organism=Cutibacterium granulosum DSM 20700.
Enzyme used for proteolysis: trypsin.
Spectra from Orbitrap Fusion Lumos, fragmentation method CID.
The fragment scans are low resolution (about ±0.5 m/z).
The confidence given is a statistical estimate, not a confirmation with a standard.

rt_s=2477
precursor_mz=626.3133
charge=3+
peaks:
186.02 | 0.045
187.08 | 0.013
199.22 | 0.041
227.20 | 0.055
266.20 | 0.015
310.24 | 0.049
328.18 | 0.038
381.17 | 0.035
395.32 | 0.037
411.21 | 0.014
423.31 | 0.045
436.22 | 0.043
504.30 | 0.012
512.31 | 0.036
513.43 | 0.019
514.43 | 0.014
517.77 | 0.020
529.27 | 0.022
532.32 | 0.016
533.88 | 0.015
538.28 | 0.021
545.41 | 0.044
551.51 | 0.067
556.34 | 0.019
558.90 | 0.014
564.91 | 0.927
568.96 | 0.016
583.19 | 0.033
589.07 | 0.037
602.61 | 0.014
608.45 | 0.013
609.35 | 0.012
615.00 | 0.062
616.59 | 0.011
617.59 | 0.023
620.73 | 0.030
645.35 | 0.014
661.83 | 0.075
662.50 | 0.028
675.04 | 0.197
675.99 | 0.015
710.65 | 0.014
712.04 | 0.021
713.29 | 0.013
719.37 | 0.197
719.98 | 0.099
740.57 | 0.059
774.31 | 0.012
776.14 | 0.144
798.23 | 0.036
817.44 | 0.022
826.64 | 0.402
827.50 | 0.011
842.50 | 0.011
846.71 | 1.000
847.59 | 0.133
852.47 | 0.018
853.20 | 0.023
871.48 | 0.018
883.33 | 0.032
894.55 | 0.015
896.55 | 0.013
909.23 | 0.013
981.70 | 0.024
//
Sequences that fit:
  ANPDMPAQGVAIEAHLDK | 90%
Formula: C80H129N23O27S; Error: +1.7 ppm; Matched intensity: 51%; Bond coverage: 5 of 17; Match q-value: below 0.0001; Measured neutral mass: 1875.918 Da
Peak identities: 512.31 (y4); 675.04 (y13^2); 740.57 (y14^2); 798.23 (y15^2); 846.71 (y16^2); 564.91 (y16^3); 186.02 (b2); 529.27 (b5); 381.17 (b4-NH3)